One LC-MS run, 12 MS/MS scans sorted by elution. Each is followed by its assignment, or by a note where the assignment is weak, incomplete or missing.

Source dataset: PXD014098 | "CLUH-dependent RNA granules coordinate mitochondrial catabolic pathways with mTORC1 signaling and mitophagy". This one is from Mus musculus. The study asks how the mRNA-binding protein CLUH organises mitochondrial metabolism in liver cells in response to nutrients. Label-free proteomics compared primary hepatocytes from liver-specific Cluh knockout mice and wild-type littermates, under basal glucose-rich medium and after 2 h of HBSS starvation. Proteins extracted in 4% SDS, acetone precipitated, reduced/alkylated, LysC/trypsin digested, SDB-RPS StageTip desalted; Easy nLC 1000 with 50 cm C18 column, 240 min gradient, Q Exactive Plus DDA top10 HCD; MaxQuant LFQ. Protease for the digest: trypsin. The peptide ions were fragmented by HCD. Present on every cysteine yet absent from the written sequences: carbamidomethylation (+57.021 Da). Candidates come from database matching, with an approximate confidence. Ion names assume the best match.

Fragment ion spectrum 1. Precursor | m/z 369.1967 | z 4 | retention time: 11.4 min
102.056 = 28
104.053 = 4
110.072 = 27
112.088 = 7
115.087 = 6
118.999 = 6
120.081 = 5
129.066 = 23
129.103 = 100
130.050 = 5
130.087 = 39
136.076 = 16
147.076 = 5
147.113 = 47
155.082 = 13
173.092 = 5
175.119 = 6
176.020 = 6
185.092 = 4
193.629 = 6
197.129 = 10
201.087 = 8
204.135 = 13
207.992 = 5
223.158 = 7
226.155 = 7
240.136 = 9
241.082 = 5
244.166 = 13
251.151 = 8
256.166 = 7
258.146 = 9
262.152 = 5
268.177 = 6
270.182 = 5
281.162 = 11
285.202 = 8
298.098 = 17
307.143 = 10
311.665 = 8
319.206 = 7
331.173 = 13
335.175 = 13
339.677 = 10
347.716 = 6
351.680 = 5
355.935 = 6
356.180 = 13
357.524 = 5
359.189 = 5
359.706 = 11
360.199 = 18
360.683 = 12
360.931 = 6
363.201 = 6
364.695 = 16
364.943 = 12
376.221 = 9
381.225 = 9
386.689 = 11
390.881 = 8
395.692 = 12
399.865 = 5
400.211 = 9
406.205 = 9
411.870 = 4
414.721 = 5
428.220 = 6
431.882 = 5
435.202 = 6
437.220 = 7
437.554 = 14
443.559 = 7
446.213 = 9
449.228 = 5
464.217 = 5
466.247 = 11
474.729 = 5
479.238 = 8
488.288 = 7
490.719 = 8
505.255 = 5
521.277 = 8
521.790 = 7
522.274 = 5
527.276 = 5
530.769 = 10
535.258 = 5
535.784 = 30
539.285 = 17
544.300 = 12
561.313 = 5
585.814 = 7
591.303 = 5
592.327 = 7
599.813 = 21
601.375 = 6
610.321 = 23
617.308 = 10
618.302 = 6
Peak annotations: no assignments
Candidate: unknown

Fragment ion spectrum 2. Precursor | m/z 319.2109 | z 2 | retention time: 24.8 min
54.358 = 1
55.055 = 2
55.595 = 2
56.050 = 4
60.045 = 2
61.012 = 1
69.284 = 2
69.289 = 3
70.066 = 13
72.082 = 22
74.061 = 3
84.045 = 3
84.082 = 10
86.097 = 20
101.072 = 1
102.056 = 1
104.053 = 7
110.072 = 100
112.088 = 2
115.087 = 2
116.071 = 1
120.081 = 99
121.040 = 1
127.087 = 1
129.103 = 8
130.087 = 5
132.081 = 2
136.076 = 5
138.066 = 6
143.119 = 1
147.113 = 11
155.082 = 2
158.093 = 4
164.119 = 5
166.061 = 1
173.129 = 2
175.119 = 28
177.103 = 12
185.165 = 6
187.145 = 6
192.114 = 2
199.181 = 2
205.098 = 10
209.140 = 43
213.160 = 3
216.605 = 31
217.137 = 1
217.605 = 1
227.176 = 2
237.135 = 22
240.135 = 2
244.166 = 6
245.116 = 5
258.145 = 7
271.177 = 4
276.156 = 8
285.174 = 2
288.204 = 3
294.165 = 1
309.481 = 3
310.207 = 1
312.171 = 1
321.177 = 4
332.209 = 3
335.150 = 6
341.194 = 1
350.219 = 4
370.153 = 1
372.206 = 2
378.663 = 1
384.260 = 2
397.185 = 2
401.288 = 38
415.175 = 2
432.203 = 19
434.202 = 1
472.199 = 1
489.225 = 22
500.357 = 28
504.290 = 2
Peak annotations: no assignments
Candidate: no peptide assigned

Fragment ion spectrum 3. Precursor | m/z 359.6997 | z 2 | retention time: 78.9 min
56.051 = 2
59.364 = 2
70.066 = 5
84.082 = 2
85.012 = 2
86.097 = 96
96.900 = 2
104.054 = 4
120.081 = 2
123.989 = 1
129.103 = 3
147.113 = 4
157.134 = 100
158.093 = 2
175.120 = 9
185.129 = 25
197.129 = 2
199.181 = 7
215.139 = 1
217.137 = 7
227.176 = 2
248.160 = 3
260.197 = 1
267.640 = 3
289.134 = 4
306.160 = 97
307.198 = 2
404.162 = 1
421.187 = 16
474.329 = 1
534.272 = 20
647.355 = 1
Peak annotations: no assignments
Candidate: no peptide assigned

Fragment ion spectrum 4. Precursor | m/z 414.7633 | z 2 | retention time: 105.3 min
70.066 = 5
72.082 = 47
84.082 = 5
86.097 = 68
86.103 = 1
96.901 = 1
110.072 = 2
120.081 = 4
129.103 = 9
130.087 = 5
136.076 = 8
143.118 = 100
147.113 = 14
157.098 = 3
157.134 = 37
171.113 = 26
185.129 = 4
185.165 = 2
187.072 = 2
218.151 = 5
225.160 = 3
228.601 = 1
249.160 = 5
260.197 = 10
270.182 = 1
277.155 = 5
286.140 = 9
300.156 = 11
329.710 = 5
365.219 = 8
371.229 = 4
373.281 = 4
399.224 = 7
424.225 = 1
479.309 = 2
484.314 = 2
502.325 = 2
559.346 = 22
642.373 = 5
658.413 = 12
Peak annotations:
Imm-V	72.082
Imm-K-NH3	84.082
Imm-L/I	86.097
y1-H2O+	129.103
y1-NH3+	130.087
a2+	143.118
y1+	147.113
internal-VG	157.098
b2+	171.113
internal-GE	187.072
y2+	260.197
b3+	270.182
internal-VGE	286.140
internal-GEI	300.156
y6++	329.710
y3+	373.281
internal-LVGE	399.224
y4-H2O+	484.314
y4+	502.325
y5+	559.346
y6+	658.413
Candidate: GLVGEIIK
Est. probability: 0.75
Could also be: GLVGLELK [0.15]
Another sequence also explains some of the peaks.

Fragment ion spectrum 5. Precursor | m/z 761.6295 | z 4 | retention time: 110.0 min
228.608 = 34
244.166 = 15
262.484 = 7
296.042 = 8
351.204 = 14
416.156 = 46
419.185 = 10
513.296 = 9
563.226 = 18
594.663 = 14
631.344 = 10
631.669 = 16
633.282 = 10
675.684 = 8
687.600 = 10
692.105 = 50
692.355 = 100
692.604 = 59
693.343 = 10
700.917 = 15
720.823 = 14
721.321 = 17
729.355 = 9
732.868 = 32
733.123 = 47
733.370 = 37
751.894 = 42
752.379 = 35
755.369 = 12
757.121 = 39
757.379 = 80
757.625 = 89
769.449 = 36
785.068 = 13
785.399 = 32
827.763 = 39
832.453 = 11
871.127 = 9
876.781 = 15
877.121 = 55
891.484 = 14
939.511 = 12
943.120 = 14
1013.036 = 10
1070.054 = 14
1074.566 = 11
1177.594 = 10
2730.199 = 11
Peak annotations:
b3+	416.156
y15+++	513.296
b4+	563.226
y19+++	675.684
y25++++	692.105
y25++++ isotope	692.355
y25++++ 2nd isotope	692.604
y14++	700.917
y26++++	732.868
y26++++ isotope	733.123
y26++++ 2nd isotope	733.370
parent-H2O++++	757.121
parent-NH3++++	757.379
parent-NH3++++ isotope	757.625
y15++	769.449
y22+++	785.068
y22+++ isotope	785.399
y23+++	827.763
y24+++	876.781
y19++	1013.036
y20++	1070.054
Candidate: DYHFKVDNDENEHQLSLRTVSLGAGAK
Est. probability: 0.85
Could also be: n/a

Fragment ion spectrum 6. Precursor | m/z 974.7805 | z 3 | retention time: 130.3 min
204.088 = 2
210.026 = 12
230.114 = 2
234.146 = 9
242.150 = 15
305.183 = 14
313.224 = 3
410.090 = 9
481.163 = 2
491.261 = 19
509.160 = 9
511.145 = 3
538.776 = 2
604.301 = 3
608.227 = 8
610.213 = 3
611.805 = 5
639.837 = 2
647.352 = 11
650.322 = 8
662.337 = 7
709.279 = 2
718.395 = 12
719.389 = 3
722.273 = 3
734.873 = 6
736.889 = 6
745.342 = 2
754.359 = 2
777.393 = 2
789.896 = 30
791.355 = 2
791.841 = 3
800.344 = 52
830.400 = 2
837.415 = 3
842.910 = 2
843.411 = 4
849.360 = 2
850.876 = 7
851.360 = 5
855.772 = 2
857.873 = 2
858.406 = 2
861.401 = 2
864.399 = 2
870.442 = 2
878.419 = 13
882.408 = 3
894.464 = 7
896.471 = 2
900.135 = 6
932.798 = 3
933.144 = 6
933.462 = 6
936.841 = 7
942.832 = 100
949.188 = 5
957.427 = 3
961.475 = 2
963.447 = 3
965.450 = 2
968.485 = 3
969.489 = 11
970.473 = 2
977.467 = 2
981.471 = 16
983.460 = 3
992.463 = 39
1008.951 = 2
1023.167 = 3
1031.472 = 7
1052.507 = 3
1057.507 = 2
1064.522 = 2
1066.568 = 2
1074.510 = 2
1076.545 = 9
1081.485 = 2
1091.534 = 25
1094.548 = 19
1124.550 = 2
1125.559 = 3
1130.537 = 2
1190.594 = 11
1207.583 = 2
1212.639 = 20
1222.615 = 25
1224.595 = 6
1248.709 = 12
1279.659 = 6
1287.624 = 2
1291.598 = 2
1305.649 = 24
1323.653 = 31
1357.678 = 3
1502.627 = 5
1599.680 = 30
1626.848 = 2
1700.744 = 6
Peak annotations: no assignments
Candidate: unidentified

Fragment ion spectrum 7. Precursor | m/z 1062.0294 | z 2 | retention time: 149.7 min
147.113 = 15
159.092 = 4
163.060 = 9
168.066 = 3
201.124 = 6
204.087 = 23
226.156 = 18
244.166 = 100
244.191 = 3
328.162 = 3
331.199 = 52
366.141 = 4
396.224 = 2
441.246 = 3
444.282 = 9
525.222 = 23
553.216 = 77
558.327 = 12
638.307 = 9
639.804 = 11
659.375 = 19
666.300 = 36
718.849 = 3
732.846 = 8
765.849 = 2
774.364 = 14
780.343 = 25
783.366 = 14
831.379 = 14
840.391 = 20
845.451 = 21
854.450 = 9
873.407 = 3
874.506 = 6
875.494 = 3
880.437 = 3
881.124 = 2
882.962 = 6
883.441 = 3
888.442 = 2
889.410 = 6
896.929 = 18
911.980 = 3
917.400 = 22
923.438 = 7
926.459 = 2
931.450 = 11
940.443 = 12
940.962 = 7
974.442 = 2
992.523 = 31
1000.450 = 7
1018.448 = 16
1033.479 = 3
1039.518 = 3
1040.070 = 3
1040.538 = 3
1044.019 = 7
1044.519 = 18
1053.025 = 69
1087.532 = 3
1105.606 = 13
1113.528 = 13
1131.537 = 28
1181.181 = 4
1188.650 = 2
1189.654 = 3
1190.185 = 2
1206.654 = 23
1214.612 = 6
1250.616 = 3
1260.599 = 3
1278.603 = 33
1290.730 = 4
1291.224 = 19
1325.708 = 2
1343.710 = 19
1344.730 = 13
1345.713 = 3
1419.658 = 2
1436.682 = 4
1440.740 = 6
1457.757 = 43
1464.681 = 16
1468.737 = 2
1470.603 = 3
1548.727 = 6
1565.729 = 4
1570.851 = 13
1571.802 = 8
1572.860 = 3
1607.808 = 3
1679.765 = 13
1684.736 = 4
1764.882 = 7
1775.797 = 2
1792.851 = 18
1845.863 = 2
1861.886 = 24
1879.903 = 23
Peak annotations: no assignments
Candidate: not identified

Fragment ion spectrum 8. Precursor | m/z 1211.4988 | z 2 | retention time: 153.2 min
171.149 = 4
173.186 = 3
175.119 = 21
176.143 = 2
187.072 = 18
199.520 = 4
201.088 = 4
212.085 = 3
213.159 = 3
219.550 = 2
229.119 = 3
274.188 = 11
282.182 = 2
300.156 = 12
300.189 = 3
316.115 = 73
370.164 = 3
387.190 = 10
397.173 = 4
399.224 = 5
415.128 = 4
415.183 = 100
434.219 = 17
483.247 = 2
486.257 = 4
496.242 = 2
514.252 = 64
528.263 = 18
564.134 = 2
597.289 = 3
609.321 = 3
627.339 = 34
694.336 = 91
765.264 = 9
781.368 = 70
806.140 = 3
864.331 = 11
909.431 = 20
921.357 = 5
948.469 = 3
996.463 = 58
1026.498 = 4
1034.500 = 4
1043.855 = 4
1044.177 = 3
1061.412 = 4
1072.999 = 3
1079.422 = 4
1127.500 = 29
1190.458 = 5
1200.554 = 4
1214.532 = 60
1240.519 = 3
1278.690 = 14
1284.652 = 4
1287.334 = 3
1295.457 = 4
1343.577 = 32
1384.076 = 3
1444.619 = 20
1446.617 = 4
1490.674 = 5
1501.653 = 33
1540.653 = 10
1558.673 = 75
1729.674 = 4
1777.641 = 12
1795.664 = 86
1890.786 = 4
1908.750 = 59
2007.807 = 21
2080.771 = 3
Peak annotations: no assignments
Candidate: no peptide assigned

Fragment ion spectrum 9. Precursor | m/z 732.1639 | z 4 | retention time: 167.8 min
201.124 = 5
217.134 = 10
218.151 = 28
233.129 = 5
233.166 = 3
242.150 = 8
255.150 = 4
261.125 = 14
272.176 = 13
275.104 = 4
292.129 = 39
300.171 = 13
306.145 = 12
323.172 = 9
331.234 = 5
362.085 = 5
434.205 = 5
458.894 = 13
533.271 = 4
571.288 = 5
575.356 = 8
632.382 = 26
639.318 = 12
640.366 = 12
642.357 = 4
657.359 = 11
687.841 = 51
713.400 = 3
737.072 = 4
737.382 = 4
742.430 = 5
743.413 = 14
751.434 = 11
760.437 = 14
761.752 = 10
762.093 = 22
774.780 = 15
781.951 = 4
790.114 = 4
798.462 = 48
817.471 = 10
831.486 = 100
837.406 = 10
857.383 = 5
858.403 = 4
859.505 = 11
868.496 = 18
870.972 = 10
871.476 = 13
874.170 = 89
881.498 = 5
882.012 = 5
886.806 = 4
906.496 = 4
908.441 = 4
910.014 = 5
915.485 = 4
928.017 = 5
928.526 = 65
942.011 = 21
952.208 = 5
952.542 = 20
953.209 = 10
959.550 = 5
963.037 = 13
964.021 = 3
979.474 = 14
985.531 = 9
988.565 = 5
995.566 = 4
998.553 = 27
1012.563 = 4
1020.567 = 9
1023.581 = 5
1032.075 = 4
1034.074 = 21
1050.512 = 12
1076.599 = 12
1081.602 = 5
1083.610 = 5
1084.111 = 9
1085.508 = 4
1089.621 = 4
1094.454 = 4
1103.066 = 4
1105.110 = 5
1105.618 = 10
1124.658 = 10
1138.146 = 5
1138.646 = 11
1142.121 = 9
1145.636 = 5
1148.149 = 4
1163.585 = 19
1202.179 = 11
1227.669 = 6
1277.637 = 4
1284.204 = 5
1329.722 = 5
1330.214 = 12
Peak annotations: no assignments
Candidate: no peptide assigned

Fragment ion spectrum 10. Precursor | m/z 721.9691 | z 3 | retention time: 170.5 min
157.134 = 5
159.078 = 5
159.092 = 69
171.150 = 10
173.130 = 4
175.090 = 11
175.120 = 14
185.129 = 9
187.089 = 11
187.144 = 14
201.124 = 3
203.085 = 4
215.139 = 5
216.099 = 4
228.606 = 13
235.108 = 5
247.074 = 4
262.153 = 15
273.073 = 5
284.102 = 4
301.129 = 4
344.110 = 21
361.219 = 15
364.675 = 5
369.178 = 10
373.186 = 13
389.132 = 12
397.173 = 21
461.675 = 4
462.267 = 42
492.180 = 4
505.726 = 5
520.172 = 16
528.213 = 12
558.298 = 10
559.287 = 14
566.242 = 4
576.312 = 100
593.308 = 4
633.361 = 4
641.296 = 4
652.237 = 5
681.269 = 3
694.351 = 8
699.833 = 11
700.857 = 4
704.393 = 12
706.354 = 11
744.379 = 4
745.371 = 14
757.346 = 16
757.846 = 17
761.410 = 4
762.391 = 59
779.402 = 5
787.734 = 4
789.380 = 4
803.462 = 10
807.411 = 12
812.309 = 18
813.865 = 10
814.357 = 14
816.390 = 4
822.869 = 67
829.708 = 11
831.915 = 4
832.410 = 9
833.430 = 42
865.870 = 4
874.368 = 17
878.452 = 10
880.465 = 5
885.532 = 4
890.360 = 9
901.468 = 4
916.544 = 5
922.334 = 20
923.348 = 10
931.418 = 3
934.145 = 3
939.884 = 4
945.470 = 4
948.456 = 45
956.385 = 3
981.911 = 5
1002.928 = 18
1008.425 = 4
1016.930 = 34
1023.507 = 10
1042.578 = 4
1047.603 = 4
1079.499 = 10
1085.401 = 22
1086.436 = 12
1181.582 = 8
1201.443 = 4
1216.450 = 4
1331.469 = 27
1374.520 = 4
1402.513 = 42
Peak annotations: no assignments
Candidate: not identified

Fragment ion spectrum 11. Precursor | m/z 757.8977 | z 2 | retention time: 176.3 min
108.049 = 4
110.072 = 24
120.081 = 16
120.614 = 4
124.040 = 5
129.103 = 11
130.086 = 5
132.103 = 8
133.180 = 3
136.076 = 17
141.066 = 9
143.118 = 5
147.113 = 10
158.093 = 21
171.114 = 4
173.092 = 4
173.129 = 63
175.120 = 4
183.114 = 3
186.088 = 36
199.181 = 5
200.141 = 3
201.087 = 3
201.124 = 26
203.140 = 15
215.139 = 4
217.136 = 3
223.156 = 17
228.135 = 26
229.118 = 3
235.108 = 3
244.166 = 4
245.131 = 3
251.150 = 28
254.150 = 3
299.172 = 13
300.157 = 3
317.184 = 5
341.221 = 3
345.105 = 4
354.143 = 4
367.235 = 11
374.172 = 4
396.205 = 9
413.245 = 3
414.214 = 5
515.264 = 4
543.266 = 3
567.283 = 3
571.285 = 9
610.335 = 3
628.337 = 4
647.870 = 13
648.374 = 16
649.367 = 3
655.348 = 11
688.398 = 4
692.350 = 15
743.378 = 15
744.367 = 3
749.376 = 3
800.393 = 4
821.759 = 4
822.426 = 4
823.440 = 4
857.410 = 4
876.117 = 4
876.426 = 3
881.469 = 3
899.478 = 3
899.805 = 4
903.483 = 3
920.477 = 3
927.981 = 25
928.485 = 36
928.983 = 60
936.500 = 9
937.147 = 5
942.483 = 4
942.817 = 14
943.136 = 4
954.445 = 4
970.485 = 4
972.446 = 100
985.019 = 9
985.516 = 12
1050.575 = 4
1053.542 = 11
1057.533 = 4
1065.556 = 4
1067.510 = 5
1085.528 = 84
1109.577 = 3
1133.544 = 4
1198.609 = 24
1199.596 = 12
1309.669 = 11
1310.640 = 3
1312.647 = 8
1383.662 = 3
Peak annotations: no assignments
Candidate: unknown

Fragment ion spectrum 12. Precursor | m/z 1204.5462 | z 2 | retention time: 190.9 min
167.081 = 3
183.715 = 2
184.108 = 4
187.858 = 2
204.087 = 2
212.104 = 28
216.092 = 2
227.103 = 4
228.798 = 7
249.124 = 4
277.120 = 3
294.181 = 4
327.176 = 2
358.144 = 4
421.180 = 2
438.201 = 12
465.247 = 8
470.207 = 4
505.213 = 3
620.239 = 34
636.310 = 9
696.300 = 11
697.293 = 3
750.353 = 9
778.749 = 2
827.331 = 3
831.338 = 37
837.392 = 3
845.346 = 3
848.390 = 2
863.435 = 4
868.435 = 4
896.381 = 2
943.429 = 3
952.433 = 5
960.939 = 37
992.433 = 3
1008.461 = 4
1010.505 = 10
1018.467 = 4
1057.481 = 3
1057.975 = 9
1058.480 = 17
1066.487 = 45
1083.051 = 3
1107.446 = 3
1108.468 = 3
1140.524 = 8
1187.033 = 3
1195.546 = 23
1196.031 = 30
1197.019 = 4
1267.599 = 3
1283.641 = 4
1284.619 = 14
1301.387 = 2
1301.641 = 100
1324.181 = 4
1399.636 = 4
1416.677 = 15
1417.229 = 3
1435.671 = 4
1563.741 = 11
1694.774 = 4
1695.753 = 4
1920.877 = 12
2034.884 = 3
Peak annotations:
internal-PN-CO	184.108
internal-PN	212.104
internal-PE	227.103
a2+	249.124
b2+	277.120
y2+	294.181
internal-PEM	358.144
internal-PNPE	438.201
y4+	465.247
b4-H2O+	470.207
internal-PEMF	505.213
internal-PEMFD	620.239
y6+	636.310
b6-H2O+	696.300
b6-NH3+	697.293
y7+	750.353
b7-H2O+	827.331
b7+	845.346
y8+	863.435
y17-NH3++	952.433
y17++	960.939
b8+	992.433
y9+	1010.505
y19-H2O++	1057.481
b19++	1057.975
b19++ isotope	1058.480
y19++	1066.487
b9+	1107.446
parent-H2O++	1195.546
parent-NH3++	1196.031
y12-NH3+	1284.619
y12+	1301.641
y13-NH3+	1399.636
y13+	1416.677
y14+	1563.741
y15+	1694.774
y17+	1920.877
y18+	2034.884
Candidate: EFPNPEMFDPGHFLNGNGNFK
Est. probability: 0.99
Could also be: n/a